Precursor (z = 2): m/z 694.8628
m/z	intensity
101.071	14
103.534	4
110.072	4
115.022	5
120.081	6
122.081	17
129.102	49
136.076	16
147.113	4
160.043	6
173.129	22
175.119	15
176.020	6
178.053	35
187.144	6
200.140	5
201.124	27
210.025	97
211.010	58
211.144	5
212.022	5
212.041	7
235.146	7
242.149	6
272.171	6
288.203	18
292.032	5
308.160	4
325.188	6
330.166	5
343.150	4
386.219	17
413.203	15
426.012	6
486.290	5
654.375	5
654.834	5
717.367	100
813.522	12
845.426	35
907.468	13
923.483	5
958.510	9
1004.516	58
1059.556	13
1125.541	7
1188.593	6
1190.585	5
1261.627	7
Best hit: SLETLQPYANPR
ID confidence: 99%
Calculated monoisotopic mass: 1387.7096 Da | Error: +1.1 ppm | Matched intensity: 38% | Bond coverage: 8 of 11 | Residues the ladder does not order: S1-L2, P7-A9
Explained peaks:
101.071	14	immonium Q
103.534	4	n/a
110.072	4	n/a
115.022	5	n/a
120.081	6	n/a
122.081	17	n/a
129.102	49	n/a
136.076	16	immonium Y
147.113	4	n/a
160.043	6	n/a
173.129	22	a2
175.119	15	y1
176.020	6	n/a
178.053	35	n/a
187.144	6	n/a
200.140	5	n/a
201.124	27	b2
210.025	97	n/a
211.010	58	n/a
211.144	5	n/a
212.022	5	n/a
212.041	7	n/a
235.146	7	n/a
242.149	6	n/a
272.171	6	y2
288.203	18	n/a
292.032	5	n/a
308.160	4	n/a
325.188	6	n/a
330.166	5	b3
343.150	4	n/a
386.219	17	y3
413.203	15	b4-H2O
426.012	6	n/a
486.290	5	n/a
654.375	5	n/a
654.834	5	n/a
717.367	100	y6
813.522	12	n/a
845.426	35	y7
907.468	13	n/a
923.483	5	n/a
958.510	9	y8
1004.516	58	n/a
1059.556	13	y9
1125.541	7	n/a
1188.593	6	y10
1190.585	5	n/a
1261.627	7	n/a

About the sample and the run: The origin of the sample is Arabidopsis thaliana. Recorded for this sample: strain: Col-0; material: flower buds. Proteolytic enzyme: trypsin. Instrument = Q Exactive.